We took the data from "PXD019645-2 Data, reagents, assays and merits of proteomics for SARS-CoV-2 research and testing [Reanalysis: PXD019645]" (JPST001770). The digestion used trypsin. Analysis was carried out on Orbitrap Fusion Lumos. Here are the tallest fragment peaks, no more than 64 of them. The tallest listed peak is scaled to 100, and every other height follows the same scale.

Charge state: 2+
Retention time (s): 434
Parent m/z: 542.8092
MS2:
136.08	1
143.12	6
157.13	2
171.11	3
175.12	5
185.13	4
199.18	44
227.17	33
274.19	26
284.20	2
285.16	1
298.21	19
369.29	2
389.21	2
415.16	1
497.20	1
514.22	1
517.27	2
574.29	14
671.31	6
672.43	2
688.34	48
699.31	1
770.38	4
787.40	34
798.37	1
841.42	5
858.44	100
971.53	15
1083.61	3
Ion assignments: 175.12 y1 +R | 274.19 y2 +V | 389.21 y3 +D | 517.27 y4 +Q | 574.29 y5 +G | 688.34 y6 +N | 787.40 y7 +V | 858.44 y8 +A | 971.53 y9 +L | 227.17 b2 +IL | 298.21 b3 +A | 671.31 y6-NH3 | 770.38 y7-NH3 | 841.42 y8-NH3 | 199.18 a2 | 143.12 int AV-CO | 157.13 int LA-CO | 171.11 int AV | 185.13 int LA | 284.20 int LAV | 285.16 int AVN | 415.16 int NGQD
Ranking:
1) ILAVNGQDVR (prob. 99%)
Elemental formula: C46H81N15O15; Precursor error: +0.2 ppm; Intensity explained: 97%; Observed mass: 1083.604 Da; Order not fixed by the main ion series: none